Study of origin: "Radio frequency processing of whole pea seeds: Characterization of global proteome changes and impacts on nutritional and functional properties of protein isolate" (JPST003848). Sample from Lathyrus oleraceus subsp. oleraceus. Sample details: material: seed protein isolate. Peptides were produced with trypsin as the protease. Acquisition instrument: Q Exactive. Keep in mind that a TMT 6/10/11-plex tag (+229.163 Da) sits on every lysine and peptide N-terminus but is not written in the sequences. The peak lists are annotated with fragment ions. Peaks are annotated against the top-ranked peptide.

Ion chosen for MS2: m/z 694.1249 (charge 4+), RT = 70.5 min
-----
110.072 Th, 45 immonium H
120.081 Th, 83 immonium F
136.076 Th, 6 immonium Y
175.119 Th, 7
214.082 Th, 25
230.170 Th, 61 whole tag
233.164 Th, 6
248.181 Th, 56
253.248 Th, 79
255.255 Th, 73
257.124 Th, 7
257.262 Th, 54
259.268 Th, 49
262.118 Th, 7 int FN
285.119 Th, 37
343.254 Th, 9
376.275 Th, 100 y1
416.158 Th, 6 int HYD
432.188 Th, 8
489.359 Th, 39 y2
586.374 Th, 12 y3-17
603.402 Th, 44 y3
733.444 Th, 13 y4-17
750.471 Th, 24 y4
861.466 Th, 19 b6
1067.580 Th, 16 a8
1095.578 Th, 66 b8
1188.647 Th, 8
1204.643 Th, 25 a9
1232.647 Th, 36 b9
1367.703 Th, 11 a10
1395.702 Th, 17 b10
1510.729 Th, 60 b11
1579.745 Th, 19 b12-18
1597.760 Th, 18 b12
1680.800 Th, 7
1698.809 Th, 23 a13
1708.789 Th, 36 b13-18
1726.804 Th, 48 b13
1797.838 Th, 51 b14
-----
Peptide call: ANAFLS(+27.99)PHHYDSEAILFNIK
Confidence: medium
Neutral mass: 2772.470 Da